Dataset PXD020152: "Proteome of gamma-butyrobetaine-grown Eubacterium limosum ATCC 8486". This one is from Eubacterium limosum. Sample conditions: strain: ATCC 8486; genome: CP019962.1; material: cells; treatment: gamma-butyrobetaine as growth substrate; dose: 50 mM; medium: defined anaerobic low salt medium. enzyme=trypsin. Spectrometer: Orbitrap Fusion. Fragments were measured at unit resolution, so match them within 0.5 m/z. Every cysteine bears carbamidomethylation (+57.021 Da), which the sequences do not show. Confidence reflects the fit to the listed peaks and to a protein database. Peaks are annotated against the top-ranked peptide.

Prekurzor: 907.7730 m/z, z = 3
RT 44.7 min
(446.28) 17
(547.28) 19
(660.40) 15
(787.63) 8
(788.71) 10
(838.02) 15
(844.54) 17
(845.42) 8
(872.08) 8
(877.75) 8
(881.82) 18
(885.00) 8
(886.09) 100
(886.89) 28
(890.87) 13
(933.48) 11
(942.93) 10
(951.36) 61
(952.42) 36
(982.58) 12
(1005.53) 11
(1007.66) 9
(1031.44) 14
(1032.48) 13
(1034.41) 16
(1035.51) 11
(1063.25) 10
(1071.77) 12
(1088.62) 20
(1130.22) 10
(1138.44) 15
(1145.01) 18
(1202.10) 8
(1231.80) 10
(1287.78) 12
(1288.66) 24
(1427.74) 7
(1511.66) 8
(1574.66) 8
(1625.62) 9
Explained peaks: 446.28 = y4, 547.28 = y5 +T, 660.40 = y6 +I, 1034.41 = y9 +MNE, 886.09 = y15(2+), 942.93 = y16(2+) +I, 1071.77 = y18(2+) +EE, 1145.01 = y19(2+) +F, 951.36 = b8, 1427.74 = b12, 1574.66 = b13 +F, 787.63 = b13(2+), 844.54 = b14(2+) +L, 1031.44 = b17(2+) +MNE, 1138.44 = b19(2+) +IT, 1231.80 = b21(2+) +GE, 933.48 = b8-18 or y16-18(2+), 952.42 = b8 13C, 1035.51 = y9 13C
Proposed peptide: DGFLFEEIPYTDFLMNEITGEIK - probable
Calculated monoisotopic mass: 2720.2931 Da | Cleavages seen: 11 of 22 | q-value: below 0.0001 | Observed mass: 2720.297 Da